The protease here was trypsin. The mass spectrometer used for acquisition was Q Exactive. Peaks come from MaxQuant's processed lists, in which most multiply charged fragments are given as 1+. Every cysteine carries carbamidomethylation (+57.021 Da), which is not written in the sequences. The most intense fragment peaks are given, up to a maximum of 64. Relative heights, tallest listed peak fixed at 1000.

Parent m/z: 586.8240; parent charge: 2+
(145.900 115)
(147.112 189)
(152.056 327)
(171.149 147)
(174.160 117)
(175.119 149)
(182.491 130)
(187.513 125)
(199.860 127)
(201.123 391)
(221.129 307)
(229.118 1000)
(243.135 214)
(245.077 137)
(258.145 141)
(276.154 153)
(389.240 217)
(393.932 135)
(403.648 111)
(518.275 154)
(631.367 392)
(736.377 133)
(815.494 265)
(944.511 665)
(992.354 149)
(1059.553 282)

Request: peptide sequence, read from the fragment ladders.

Charge 2+ and m/z 586.8240 put the neutral mass of the precursor at 1171.633 Da.

Here is the y series, read from the C-terminus and starting from water plus a proton (19.018):
y1 147.112: +128.094 = K
y2 276.154: +129.042 = E
y3 389.240: +113.086 = L/I
y4 518.275: +129.035 = E
y5 631.367: +113.092 = L/I
y7 815.494: +184.127 = maybe A + L/I; order not shown
y9 1059.553: +244.059 = maybe D + E; order not shown
From the final y ion to the full peptide (MH+): 113.09 = L/I

These steps get as far as L<244.059><184.127>LELEK, leaving the gaps open. Mass does not tell L from I, so L stands for either.

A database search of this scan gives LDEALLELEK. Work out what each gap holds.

DE accounts for the 244.059 gap (calc. 244.070).
AL accounts for the 184.127 gap (calc. 184.121).
Its calculated mass is 1171.634 Da, and the precursor gives 1171.633.

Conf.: firm, 99%
Assignments: 147.112 (y(1)) | 276.154 (y(2)) | 389.240 (y(3)) | 518.275 (y(4)) | 631.367 (y(5)) | 815.494 (y(7)) | 944.511 (y(8)) | 1059.553 (y(9)) | 229.118 (b(2)) | 258.145 (y(2)-H2O) | 201.123 (a(2)) | 243.135 (internal LE) | 245.077 (internal DE)